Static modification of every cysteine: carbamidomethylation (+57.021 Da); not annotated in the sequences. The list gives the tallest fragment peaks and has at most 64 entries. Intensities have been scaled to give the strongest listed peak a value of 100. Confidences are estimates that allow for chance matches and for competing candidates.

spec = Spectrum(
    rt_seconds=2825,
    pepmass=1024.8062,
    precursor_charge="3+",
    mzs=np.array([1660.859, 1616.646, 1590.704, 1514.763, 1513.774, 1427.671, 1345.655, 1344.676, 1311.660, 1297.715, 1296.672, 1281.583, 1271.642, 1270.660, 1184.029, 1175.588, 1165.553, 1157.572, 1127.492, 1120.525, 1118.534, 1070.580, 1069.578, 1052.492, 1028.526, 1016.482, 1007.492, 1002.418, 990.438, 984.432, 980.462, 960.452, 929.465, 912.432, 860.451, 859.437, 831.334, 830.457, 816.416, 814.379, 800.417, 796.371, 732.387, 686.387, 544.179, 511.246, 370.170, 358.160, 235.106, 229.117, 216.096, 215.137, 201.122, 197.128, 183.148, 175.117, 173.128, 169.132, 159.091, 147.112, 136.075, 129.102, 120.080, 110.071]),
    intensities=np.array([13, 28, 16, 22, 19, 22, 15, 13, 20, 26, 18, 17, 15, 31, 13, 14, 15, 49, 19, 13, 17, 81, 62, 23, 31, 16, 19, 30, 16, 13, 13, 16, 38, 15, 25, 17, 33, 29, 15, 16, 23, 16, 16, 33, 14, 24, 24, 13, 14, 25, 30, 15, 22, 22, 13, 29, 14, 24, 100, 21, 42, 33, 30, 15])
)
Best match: HYIN[+0.9840]GEWTPSEDDAWIEVENPATLER
Confidence in the match: likely, 80%
Not ruled out: none close
Measured neutral mass: 3071.397 Da
Assigned peaks: imm. H at 110.071, imm. Y at 136.075, imm. W at 159.091, y1 at 175.117, b6^2 at 358.160, y6 at 686.387, y7 at 800.417, y8-NH3 at 912.432, y8 at 929.465, b8-H2O at 984.432, b8 at 1002.418, y9 at 1028.526, y10 at 1157.572, y11 at 1270.660, b14 at 1616.646

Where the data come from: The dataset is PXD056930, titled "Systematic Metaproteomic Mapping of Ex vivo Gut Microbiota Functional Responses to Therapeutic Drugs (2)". Sample details: organism: human gut metagenome; material: feces (ex vivo cultured gut microbiota). Cleaved with trypsin. Peptides were fragmented with HCD and the spectra were recorded on Orbitrap Exploris 480.